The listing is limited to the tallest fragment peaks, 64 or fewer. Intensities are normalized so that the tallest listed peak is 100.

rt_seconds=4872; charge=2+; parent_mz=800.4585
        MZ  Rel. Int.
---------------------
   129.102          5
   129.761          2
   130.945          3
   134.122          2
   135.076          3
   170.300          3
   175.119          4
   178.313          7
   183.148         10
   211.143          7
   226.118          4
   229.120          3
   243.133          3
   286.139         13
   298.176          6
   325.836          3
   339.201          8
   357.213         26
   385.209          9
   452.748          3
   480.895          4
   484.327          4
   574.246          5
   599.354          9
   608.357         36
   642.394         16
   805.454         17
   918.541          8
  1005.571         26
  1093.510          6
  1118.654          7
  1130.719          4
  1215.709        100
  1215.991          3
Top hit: IN(deam)GVPLSLYGTPVLR, probability 0.98
Bond coverage: 10 of 14 | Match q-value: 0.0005 | Neutral mass: 1598.902 Da | Residues whose order the peaks leave open: I1-N2, G10-T11, P12-L14
Matched peaks: 175.119 (y1), 484.327 (y4), 642.394 (y6), 805.454 (y7), 918.541 (y8), 1005.571 (y9), 1118.654 (y10), 1215.709 (y11), 608.357 (y11++), 229.120 (b2), 286.139 (b3), 385.209 (b4), 599.354 (y11-H2O++), 357.213 (a4), 183.148 (int(PL-CO)), 211.143 (int(PL)), 298.176 (int(PLS))

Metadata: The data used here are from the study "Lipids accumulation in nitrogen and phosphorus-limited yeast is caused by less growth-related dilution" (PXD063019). The study covers Yarrowia lipolytica and Rhodotorula toruloides. Conditions of this sample: strain: IFO0880; material: cells; method: label-free data-dependent acquisition, Orbitrap Fusion Lumos. Peptides were generated by digestion with trypsin. Acquired with HCD fragmentation.